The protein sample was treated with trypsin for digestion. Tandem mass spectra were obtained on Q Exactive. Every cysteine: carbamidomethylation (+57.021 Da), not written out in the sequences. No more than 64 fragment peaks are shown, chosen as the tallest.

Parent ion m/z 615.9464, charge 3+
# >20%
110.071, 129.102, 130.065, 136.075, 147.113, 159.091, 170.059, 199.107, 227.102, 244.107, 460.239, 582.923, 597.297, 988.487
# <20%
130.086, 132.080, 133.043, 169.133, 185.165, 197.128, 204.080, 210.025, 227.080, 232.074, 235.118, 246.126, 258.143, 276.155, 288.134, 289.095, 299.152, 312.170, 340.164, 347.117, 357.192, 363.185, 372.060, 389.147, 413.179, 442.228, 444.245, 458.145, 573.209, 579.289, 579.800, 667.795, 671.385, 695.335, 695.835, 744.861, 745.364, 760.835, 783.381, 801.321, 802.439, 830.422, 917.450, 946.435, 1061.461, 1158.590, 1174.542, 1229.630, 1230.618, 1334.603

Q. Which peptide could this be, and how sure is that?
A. VPEWCLDYWHPSEK (high, 99%)

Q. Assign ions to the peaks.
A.
| m/z | ion |
|---|---|
| 147.11 | y1 |
| 276.16 | y2 |
| 363.19 | y3 |
| 460.24 | y4 |
| 597.30 | y5 |
| 299.15 | y5++ |
| 783.38 | y6 |
| 946.44 | y7 |
| 1061.46 | y8 |
| 1174.54 | y9 |
| 667.80 | y10++ |
| 760.84 | y11++ |
| 582.92 | y13+++ |
| 197.13 | b2 |
| 129.10 | y1-H2O |
| 130.09 | y1-NH3 |
| 258.14 | y2-H2O |
| 442.23 | y4-H2O |
| 579.29 | y5-H2O |
| 169.13 | a2 |
| 199.11 | int PE-CO |
| 227.10 | int PE |
| 235.12 | int HP |
| 347.12 | int WC |
| 389.15 | int CLD |
| 413.18 | int PEW |
| 573.21 | int PEWC |
| 801.32 | int PEWCLD |
| 110.07 | Imm-H |
| 133.04 | Imm-C(cam) |
| 136.08 | Imm-Y |
| 159.09 | Imm-W |